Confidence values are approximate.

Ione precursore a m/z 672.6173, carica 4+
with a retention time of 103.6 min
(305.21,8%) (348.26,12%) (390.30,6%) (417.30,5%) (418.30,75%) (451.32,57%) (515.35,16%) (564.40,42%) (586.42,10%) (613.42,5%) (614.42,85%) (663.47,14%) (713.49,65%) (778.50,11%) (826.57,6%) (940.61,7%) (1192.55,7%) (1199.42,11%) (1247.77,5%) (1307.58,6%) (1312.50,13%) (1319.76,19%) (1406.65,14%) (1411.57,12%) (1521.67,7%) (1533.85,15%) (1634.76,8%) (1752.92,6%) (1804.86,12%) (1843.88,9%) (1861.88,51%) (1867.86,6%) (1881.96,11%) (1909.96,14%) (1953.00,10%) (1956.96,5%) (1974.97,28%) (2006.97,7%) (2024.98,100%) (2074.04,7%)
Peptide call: (+304.21)-LPVVIGGLLDVDC(+57.02)SEDVIK(+304.21) plus a calcium ion in place of two protons (+37.947 Da), site not determined (prob. 90%)
Organism: Rattus norvegicus; Neutral mass: 2686.440 Da
Marked peaks: 305.21: whole tag, 390.30: a1, 418.30: b1, 451.32: y1, 515.35: b2, 564.40: y2, 586.42: a3, 614.42: b3, 663.47: y3, 713.49: b4, 778.50: y4, 826.57: b5, 940.61: b7, 1307.58: y8, 1406.65: y9, 1521.67: y10, 1533.85: b12, 1634.76: y11, 1804.86: y13, 1843.88: y14-H2O, 1861.88: y14, 1881.96: a15, 1909.96: b15, 1956.96: y15-H2O, 1974.97: y15, 2006.97: b16-H2O, 2024.98: b16, 2074.04: y16

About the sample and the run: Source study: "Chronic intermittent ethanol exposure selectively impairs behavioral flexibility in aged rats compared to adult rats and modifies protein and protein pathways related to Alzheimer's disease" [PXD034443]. Organism of origin: Rattus norvegicus. Recorded for this sample: material: hippocampus; time: aged (70 weeks old at start); tmt mix: ethanol gavage and water gavage rats; fraction: 10. Digestion enzyme: trypsin. The instrument used was Q Exactive HF.